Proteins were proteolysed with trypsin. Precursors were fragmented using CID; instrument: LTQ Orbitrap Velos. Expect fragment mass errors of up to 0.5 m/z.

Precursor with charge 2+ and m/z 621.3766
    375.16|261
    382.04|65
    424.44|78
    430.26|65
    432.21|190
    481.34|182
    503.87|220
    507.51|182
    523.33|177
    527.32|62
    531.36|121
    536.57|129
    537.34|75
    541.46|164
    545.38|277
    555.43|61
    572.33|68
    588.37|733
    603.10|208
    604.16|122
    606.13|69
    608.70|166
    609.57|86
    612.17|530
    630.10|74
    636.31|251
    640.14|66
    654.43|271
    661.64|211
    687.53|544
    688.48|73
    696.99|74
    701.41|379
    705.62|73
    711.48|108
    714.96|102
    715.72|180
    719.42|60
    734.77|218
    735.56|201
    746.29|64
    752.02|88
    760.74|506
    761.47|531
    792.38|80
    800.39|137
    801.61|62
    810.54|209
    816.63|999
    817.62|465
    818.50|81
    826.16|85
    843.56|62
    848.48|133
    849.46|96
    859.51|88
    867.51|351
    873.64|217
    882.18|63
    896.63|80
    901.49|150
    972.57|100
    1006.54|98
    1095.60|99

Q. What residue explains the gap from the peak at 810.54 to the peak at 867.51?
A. The observed gap, 56.97, agrees with the residue mass of glycine (G), 57.02.

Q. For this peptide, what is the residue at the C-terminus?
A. Residue: lysine (K).

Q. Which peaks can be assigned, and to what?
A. 375.16 y_3 +DIK, 432.21 y_4 +G, 531.36 y_5 +V, 588.37 y_6 +G, 701.41 y_7 +L, 800.39 y_8 +V, 901.49 y_9 +T, 972.57 y_10 +A, 536.57 y_11 2+ +V, 541.46 b_6, 654.43 b_7 +L, 711.48 b_8 +G, 810.54 b_9 +V, 867.51 b_10 +G, 1095.60 b_12 +DI, 527.32 y_11-H2O 2+, 523.33 b_6-H2O, 636.31 b_7-H2O, 612.17 prec-H2O 2+

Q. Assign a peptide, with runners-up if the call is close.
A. GIVATVLGVGDIK, 0.99

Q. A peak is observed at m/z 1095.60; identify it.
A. The identity of the m/z 1095.60 peak is b_12: the first 12 residues (GIVATVLGVGDI), charge 1+.